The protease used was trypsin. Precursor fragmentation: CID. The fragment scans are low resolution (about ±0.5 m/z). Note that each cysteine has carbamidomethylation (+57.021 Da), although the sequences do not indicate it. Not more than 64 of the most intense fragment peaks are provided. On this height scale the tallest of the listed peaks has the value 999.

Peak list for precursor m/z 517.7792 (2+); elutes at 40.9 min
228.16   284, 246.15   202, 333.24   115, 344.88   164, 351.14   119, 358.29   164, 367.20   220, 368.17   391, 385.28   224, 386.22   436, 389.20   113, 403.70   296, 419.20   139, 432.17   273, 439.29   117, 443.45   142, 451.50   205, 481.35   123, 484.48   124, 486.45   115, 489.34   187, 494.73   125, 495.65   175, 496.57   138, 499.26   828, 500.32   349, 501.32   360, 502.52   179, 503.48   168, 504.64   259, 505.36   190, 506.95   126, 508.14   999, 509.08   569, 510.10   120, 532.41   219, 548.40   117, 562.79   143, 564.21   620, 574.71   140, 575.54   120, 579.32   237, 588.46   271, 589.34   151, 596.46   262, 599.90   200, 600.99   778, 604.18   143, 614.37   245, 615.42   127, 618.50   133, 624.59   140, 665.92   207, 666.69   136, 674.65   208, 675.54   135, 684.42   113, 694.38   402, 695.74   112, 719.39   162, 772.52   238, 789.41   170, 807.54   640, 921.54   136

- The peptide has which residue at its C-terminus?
  Lysine, symbol K.

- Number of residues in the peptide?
  Residue count: 9.

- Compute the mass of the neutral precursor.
  That works out to 1033.544 Da: (m/z − 1.00728) × 2.

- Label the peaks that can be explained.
  y2 (246.15) | y4 (432.17) | y5 (579.32) | y6 (694.38) | y7 (807.54) | y8 (921.54) | b2 (228.16) | b7 (789.41) | b4-17 (439.29)

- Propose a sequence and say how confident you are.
    INLDFADVK (confident, 99%)